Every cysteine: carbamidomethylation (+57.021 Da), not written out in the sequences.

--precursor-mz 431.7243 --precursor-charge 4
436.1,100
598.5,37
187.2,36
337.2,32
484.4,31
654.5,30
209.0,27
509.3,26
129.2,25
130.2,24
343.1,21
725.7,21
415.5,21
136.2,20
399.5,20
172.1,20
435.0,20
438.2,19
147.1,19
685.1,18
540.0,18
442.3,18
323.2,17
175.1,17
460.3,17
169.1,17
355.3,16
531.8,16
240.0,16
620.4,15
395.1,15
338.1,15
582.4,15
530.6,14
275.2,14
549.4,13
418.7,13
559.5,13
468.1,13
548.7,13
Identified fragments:
147.1	y1
275.2	y2
438.2	y3
509.3	y4
484.4	y8(2+)
548.7	y9(2+)
598.5	y10(2+)
399.5	y10(3+)
187.2	b2
725.7	b13(2+)
169.1	b2-18
136.2	immonium Y
Shortlist:
* EGTLQVEHAHLAYQK | 99%
Explained intensity: 31%
Backbone bonds with an ion: 8 of 14
Measured neutral mass: 1722.868 Da
Order not fixed by the main ion series: E1-G2, T3-Q5, H8-L11

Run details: Derived from Methylorubrum extorquens PA1. Experimental condition: strain: PA1; material: bacterial cells; setting: in planta (Arabidopsis thaliana phyllosphere). Protein digestion was performed with trypsin. Instrument = Orbitrap Fusion; fragmentation = HCD. Fragment m/z values are accurate only to about 0.5.